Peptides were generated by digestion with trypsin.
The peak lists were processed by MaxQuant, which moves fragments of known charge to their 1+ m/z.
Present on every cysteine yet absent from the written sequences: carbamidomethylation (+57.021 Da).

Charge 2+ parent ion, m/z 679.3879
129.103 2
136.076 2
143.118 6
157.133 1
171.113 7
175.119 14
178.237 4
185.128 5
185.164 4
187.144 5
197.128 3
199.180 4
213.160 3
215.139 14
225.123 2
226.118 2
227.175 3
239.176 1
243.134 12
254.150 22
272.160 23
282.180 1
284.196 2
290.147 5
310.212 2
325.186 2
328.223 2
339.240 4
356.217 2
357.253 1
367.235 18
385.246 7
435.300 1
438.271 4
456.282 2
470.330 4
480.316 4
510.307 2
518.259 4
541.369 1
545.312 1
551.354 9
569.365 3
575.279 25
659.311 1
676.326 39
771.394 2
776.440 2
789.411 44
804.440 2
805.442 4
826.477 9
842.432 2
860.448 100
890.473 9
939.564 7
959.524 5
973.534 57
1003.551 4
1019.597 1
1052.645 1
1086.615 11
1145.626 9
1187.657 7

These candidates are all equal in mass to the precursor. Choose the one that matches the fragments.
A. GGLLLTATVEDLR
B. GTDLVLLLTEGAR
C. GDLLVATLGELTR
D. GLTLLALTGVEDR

D fits best. Matched fragment ions of the b and y series: 1 for A, 1 for B, 1 for C and 14 for D.

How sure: 0.99
Marked peaks:
- y8, 860.448
- y9, 973.534
- y7, 789.411
- y6, 676.326
- y5, 575.279
- b3, 272.160
- b3-H2O, 254.150
- b4-H2O, 367.235
- int(LT), 215.139
- y1, 175.119
- y10, 1086.615
- b6-H2O, 551.354
- b4, 385.246
- b2, 171.113
- y11, 1187.657
- a2, 143.118
- int(LA), 185.128
- int(LT-CO), 187.144
- y2, 290.147
- b5-H2O, 480.316
- int(LL-CO), 199.180
- y4, 518.259
- int(LL), 227.175
- int(LT-H2O), 197.128
- b6, 569.365
- y8-H2O, 842.432
- int(LTL), 328.223
- int(LTL-H2O), 310.212
- y7-H2O, 771.394
- a4, 357.253
- int(LA-CO), 157.133
- a6, 541.369